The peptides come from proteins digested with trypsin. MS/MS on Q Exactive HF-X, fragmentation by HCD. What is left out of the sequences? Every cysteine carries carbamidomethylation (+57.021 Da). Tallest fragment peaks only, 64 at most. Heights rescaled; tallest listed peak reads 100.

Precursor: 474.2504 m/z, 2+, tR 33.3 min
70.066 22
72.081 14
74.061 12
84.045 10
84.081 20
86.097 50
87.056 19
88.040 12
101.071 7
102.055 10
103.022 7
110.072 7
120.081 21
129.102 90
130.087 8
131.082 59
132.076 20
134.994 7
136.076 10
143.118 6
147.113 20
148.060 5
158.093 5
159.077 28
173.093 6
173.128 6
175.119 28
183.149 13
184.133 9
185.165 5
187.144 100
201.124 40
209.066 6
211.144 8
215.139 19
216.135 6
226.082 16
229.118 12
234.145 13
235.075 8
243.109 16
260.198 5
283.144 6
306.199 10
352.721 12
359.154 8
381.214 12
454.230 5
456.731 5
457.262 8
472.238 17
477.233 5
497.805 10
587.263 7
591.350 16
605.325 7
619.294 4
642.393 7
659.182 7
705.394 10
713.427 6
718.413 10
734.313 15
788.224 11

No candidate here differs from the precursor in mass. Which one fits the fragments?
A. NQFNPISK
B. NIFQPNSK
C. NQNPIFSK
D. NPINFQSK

The answer is C.

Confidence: 99%
Peak assignments:
129.102 → y1-H2O
86.097 → imm. L/I
70.066 → imm. P
120.081 → imm. F
84.081 → imm. K-NH3
147.113 → y1
87.056 → a1
591.350 → y5
226.082 → b2-NH3
243.109 → b2
234.145 → y2
381.214 → y3
705.394 → y6
84.045 → imm. Q-NH3
130.087 → y1-NH3
101.071 → imm. Q
216.135 → y2-H2O